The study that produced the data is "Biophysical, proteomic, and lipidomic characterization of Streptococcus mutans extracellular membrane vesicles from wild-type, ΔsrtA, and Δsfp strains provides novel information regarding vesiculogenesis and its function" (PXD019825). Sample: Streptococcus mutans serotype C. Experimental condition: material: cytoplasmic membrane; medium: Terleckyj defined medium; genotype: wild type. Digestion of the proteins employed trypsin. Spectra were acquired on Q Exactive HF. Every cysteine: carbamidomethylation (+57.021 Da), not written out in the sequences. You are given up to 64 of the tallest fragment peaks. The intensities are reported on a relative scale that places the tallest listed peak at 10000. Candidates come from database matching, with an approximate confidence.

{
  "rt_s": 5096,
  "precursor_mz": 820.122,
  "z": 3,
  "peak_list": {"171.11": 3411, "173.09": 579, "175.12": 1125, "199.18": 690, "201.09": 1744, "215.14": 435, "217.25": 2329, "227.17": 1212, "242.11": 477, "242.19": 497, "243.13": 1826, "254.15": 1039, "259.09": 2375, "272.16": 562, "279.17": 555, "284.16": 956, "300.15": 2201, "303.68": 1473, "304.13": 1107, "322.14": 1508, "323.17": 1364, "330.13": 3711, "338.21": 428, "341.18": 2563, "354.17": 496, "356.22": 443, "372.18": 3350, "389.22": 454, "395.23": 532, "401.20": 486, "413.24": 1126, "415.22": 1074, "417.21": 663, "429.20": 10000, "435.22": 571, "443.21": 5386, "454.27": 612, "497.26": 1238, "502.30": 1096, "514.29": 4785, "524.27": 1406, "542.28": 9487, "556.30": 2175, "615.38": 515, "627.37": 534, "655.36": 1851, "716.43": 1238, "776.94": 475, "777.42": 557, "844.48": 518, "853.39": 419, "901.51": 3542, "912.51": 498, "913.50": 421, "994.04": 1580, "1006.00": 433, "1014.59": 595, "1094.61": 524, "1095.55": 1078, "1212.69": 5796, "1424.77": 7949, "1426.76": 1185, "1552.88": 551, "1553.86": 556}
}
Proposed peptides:
  VATSIYGTIKPDPTLGQTIE[+14.0157]IAR (prob. 85%)
Elemental formula: C110H184N28O35; Share of listed intensity explained: 38%; Source protein: Aldehyde-alcohol dehydrogenase (adhE, A0AAX1K2M4); Protein positions: 519-541; Protein's organism: Streptococcus mutans; Precursor neutral mass: 2457.344 Da; Order not shown by the fragments: V1-A2, S4-I5, G7-I9, P11-D12, P13-T14, E20-A22
Fragment annotation: 171.11 b2; 175.12 y1; 254.15 b3-18; 272.16 b3; 304.13 int YGT-18; 322.14 int YGT; 341.18 b4-18; 435.22 int IYGT; 454.27 b5-18; 502.30 y4; 524.27 int PDPTL; 615.38 y5; 655.36 y12-18^2; 716.43 y6; 776.94 y14^2; 844.48 y7; 901.51 y8; 912.51 y17^2; 913.50 b18-18^2; 994.04 y18^2; 1014.59 y9; 1212.69 y11; 1424.77 y13; 1426.76 b14-18; 1552.88 y14